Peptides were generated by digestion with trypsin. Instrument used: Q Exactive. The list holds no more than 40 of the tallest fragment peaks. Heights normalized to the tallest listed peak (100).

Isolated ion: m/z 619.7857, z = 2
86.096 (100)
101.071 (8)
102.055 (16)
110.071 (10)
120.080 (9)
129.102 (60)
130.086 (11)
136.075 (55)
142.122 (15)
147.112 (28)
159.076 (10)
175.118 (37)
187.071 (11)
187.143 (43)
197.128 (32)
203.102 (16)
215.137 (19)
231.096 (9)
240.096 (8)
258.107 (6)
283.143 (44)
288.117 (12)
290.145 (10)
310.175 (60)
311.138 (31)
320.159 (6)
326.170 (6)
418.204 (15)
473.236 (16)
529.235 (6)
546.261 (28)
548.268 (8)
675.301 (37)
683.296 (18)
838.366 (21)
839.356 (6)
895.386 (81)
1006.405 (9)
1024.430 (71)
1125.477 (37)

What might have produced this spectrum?
1) ITEGYEQQDR - 99%

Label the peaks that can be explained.
- Imm-L/I, 86.096
- Imm-Q, 101.071
- Imm-E, 102.055
- Imm-Y, 136.075
- int. EG-CO, 159.076
- y1, 175.118
- int. EG, 187.071
- a2, 187.143
- b2-H2O, 197.128
- int. TE-CO, 203.102
- b2, 215.137
- int. TE, 231.096
- int. EQ-H2O, 240.096
- int. EQ, 258.107
- int. TEG, 288.117
- y2, 290.145
- b3-H2O, 326.170
- y3, 418.204
- y4-NH3, 529.235
- y4, 546.261
- y5, 675.301
- y6, 838.366
- y7, 895.386
- y8, 1024.430
- y9, 1125.477

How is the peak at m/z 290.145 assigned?
m/z 290.145 corresponds to y2, i.e. the last 2 residues (DR), charge 1+.

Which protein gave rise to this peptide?
CARD domain-containing protein (MEDL_3203, A0A8S3PVS4), residues 583 to 592.

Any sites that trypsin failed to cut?
No, none.